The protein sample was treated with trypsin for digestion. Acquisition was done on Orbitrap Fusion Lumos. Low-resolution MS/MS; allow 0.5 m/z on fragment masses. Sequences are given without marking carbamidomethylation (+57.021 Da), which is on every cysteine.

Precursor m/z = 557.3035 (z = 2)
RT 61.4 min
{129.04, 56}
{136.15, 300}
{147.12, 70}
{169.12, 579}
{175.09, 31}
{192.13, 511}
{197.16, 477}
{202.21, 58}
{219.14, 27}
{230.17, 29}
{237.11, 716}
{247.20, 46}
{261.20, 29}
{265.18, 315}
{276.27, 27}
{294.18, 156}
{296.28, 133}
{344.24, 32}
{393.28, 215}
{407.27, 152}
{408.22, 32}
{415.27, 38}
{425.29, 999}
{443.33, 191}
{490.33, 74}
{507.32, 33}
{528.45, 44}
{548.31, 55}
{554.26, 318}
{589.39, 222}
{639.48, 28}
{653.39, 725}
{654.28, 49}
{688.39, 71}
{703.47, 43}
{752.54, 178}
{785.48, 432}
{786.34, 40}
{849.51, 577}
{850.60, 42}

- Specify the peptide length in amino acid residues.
  9 residues.

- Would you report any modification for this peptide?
  Affirmative: oxidation on M8.

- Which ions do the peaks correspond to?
  147.12 (y1 +K), 294.18 (y2 +M[Oxidation]), 407.27 (y3 +I), 554.26 (y4 +F), 653.39 (y5 +V), 752.54 (y6 +V), 849.51 (y7 +P), 425.29 (y7++), 265.18 (b2 +YT), 129.04 (y1-H2O), 247.20 (b2-H2O), 344.24 (b3-H2O), 443.33 (b4-H2O), 237.11 (a2), 548.31 (precursor-H2O++), 408.22 (y3 M+1), 654.28 (y5 M+1), 850.60 (y7 M+1)

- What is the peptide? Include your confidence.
  1. YTPVVFIM[Oxidation]K (confident)